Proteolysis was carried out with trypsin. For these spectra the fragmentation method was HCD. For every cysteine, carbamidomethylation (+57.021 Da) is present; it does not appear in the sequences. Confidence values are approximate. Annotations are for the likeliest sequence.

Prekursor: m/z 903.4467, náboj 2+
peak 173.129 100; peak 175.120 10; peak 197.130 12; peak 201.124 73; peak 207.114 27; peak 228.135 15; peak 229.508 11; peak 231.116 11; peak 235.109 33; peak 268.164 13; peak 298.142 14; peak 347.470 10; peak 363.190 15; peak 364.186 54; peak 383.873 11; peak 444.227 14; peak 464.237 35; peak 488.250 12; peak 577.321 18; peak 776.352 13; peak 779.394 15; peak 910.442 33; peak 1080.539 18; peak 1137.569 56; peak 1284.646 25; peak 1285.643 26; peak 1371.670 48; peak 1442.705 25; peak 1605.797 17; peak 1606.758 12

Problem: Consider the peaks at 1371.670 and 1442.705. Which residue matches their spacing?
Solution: That is a gap of 71.035, so it matches alanine (A) (residue mass 71.037).

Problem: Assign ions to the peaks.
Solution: 363.190 y3 +TDK; 464.237 y4 +T; 577.321 y5 +L; 779.394 y7 +MA; 910.442 y8 +M; 1080.539 y10 +GL; 1137.569 y11 +G; 1284.646 y12 +F; 1371.670 y13 +S; 1442.705 y14 +A; 201.124 b2 +TV; 364.186 b3 +Y; 173.129 a2; 207.114 int. YA-28; 228.135 int. GGL; 235.109 int. YA; 1285.643 y12+i

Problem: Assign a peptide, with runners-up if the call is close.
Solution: TVYASFGGLMMALTTDK (prob. 0.99)